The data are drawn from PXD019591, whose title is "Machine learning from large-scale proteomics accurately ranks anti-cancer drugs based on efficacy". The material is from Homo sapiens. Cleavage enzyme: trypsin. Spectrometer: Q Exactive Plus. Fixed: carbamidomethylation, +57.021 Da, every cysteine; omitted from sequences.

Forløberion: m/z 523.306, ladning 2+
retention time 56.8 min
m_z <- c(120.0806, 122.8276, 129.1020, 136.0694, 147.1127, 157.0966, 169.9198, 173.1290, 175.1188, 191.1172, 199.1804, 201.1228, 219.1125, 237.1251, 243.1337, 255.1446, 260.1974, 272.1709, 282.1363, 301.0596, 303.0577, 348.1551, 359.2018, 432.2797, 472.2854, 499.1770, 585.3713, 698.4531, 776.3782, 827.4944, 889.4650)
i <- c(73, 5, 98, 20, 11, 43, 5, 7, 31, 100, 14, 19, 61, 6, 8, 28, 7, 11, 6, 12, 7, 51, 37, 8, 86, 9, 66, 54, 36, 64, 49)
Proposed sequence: AFELILSPR
Chance of being right: 0.99
Could also be: none
Modified residues: none | Intensity explained: 67% | Source protein: Stathmin (STMN1, P16949) | Organism: Homo sapiens | Precursor neutral mass: 1044.597 Da | Order not shown by the fragments: A1-F2
Fragment assignments:
120.08 → imm. F
173.13 → internal LS-CO
175.12 → y1
191.12 → a2
201.12 → internal LS
219.11 → b2
243.13 → internal EL
255.14 → y2-NH3
272.17 → y2
348.16 → b3
359.20 → y3
472.29 → y4
585.37 → y5
698.45 → y6
827.49 → y7